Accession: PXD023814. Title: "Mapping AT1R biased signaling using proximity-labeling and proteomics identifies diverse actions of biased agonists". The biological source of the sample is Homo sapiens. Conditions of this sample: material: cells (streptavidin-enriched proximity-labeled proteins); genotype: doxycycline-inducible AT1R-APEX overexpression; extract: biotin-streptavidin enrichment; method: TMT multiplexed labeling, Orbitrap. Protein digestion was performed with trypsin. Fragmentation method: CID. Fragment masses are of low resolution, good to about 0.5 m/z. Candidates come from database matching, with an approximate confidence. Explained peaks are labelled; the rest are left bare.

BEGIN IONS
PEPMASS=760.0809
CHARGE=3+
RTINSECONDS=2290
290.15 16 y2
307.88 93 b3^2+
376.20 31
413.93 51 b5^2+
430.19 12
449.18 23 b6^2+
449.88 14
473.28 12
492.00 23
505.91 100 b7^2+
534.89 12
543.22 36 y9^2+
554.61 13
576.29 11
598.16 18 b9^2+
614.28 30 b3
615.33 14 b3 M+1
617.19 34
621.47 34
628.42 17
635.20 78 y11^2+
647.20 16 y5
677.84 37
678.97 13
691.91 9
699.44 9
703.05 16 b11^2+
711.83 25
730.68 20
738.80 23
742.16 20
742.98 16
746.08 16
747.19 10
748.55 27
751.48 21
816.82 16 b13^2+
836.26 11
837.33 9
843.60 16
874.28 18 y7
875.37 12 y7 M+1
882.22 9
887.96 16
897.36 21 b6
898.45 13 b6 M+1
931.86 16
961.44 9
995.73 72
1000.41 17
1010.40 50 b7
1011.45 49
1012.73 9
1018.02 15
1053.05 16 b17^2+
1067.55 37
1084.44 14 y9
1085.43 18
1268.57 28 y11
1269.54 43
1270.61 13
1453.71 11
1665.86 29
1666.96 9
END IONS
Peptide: (tmt)-RLDPDAIPSPIQVIEDDR
How sure: near certain, 99%
Could also be: none
Calculated mass: 2277.2168 Da
Explained intensity: 44%
Bond coverage: 9 of 17
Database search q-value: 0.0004
Source protein: Protein transport protein Sec24C (SEC24C, P53992)
Taxon: Homo sapiens
Measured neutral mass: 2277.221 Da